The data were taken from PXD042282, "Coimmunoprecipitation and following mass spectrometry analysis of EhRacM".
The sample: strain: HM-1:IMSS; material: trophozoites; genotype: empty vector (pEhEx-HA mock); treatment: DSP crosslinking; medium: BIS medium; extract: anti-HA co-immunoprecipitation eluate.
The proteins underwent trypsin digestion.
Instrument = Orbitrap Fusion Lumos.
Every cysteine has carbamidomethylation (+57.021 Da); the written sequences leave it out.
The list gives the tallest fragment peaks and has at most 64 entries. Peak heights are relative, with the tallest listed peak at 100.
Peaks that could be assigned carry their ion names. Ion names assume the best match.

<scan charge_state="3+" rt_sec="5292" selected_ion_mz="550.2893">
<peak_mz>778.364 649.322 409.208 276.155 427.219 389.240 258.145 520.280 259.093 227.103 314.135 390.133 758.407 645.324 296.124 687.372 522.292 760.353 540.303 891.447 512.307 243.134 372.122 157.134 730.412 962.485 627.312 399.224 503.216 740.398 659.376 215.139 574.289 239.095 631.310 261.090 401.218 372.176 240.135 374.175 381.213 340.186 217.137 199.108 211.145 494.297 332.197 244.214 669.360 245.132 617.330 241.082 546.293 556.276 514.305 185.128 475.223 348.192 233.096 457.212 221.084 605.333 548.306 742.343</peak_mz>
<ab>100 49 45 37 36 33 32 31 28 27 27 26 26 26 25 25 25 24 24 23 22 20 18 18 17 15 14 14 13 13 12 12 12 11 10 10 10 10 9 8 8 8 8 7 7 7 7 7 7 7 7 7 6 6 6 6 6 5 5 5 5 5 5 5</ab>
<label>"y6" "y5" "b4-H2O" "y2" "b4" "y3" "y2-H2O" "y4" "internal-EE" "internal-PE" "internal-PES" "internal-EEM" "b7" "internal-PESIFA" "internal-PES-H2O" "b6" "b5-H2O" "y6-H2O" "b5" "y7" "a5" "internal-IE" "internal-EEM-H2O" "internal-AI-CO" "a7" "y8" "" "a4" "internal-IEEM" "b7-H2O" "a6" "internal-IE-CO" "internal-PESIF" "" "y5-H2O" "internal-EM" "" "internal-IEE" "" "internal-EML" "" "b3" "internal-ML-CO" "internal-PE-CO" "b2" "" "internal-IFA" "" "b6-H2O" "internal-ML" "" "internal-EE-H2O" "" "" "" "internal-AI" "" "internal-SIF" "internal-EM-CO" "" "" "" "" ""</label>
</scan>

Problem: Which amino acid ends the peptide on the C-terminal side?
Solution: That is lysine (K).

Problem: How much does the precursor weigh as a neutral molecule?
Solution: Applying (m/z − 1.00728) × 3 yields 1647.846 Da.

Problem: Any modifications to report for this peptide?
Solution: No modification to report.

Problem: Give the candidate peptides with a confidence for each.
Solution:
1. LPESIFAIEEMLEK (confident)

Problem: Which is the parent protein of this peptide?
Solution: Unconventional myosin IB (EHI_110810, C4LUC7), residues 701 to 714.

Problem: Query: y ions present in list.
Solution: y2, y3, y4, y5, y6, y7 and y8.

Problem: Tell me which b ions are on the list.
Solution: b2, b3, b4, b5, b6 and b7.

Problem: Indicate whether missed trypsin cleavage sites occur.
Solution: Zero.